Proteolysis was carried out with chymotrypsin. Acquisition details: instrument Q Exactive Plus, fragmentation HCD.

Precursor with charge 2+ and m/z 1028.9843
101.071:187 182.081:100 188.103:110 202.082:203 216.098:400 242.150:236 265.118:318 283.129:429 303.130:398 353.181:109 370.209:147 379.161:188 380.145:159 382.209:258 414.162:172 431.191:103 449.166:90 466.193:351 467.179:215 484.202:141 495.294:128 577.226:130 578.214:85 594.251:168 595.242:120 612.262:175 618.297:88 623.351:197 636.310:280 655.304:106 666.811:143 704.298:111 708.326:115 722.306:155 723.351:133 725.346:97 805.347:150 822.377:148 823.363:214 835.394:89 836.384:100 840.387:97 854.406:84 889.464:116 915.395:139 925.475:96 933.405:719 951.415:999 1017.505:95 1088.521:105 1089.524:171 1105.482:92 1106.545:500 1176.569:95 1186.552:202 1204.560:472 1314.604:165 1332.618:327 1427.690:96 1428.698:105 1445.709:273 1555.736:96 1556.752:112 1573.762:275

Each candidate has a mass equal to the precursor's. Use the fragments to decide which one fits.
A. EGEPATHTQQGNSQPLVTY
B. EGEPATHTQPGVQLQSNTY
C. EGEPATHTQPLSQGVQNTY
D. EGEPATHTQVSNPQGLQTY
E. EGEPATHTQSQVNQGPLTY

Answer: B, EGEPATHTQPGVQLQSNTY.

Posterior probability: 99%
Assigned peaks:
182.081	y1
283.129	y2
612.262	y5
725.346	y6
1106.545	y10
484.202	b5
722.306	b7
823.363	b8
951.415	b9
1105.482	b11
1204.560	b12
1332.618	b13
666.811	b13 2+
1445.709	b14
723.351	b14 2+
1573.762	b15
265.118	y2-H2O
379.161	y3-H2O
380.145	y3-NH3
467.179	y4-NH3
594.251	y5-H2O
595.242	y5-NH3
708.326	y6-NH3
835.394	y7-H2O
836.384	y7-NH3
1089.524	y10-NH3
466.193	b5-H2O
704.298	b7-H2O
805.347	b8-H2O
933.405	b9-H2O
1186.552	b12-H2O
1314.604	b13-H2O
1427.690	b14-H2O
1555.736	b15-H2O
822.377	b16-NH3 2+
1176.569	a12
188.103	QS-CO internal
202.082	SN internal
216.098	QS internal
242.150	QL internal
303.130	SNT internal
370.209	QLQ internal
382.209	QPGV internal
431.191	QSNT internal
495.294	PGVQL internal
623.351	PGVQLQ internal
636.310	PATHTQ internal
101.071	immonium Q
1428.698	b14-H2O M+1
1556.752	b15-H2O M+1